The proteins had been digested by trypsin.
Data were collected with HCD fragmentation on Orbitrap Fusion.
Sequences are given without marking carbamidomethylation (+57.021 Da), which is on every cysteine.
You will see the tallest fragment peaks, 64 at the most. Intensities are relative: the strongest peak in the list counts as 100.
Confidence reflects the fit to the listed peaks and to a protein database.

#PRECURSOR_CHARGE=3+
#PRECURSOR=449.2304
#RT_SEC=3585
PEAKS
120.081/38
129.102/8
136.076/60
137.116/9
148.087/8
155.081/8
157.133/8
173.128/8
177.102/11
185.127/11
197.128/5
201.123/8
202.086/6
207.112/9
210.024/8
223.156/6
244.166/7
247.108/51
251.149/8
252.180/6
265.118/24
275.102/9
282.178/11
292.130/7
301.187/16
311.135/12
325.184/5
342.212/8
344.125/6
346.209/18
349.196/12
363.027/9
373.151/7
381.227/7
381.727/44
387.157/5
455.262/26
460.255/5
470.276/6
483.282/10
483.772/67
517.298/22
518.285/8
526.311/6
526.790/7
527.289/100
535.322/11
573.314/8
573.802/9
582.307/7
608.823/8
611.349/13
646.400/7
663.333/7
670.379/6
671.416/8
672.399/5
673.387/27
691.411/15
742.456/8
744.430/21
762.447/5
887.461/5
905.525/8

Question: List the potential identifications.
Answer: EYSGFAGVSR(+10.01)PR(+10.01) (near certain)

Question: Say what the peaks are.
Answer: 120.081 (immonium F) | 136.076 (immonium Y) | 185.127 (y1+) | 265.118 (a2+) | 275.102 (b2-H2O+) | 282.178 (y2+) | 292.130 (internal-SGF) | 346.209 (y6++) | 381.727 (y7++) | 455.262 (y8++) | 483.772 (y9++) | 527.289 (y10++) | 535.322 (y4+) | 608.823 (y11++) | 691.411 (y6+) | 762.447 (y7+)

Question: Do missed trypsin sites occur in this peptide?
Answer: Missed sites: 0.

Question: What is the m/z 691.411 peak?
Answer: The ion observed at m/z 691.411 is y6+. It represents the last 6 residues (GVSRPR), charge 1+.

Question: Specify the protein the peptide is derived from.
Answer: Bcl-2-associated transcription factor 1 (BCLAF1, Q9NYF8), residues 785 to 796.